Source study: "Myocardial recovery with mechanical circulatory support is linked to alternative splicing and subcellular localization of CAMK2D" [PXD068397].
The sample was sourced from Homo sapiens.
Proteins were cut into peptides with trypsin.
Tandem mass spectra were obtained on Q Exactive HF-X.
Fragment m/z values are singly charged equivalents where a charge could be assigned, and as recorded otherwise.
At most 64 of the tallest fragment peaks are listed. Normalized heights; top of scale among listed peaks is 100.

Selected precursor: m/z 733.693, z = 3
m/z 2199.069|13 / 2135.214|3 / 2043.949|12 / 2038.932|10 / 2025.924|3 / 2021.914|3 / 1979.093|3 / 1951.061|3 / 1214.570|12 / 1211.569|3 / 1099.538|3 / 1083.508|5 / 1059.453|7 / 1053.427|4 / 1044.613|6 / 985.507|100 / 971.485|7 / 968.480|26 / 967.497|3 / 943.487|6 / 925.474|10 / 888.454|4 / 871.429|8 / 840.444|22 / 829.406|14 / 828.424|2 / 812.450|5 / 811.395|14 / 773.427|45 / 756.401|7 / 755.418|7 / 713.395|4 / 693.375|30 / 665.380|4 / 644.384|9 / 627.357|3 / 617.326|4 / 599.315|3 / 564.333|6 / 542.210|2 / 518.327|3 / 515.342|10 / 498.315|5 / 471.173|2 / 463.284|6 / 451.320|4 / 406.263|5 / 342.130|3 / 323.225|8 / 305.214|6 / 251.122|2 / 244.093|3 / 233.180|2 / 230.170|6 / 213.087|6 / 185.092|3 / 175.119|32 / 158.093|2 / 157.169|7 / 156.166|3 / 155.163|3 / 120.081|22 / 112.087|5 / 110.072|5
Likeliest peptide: [TMTpro]-TGTEFMQDPDEEALRR, probability 99%
Modifications: a TMTpro tag on the N-terminus; Elemental formula: C86[13C]7H148N24[15N]2O33S; Theoretical neutral mass: 2198.0598 Da; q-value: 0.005; Species: Homo sapiens; Measured neutral mass: 2198.057 Da; Order not shown by the fragments: A13-R15
Peak assignments: 985.51 -> y8; 773.43 -> y6; 175.12 -> y1; 693.38 -> b4; 968.48 -> y8-NH3; 840.44 -> b5; 120.08 -> Imm-F; 2199.07 -> prec; 1214.57 -> b8; 515.34 -> y4; 644.38 -> y5; 871.43 -> y7-NH3; 755.42 -> y6-H2O; 971.49 -> b6; 756.40 -> y6-NH3; 463.28 -> b2; 564.33 -> b3; 943.49 -> a6; 305.21 -> whole tag; 213.09 -> internal DP; 112.09 -> Imm-R-NH3; 812.45 -> a5; 406.26 -> b1; 1083.51 -> y9-NH3; 498.32 -> y4-NH3; 888.45 -> y7; 665.38 -> a4; 967.50 -> y8-H2O; 185.09 -> internal DP-CO; 1211.57 -> y10-NH3; 627.36 -> y5-NH3; 244.09 -> internal QD; 342.13 -> internal PDE; 1099.54 -> b7; 158.09 -> y1-NH3; 471.17 -> internal PDEE; 542.21 -> internal PDEEA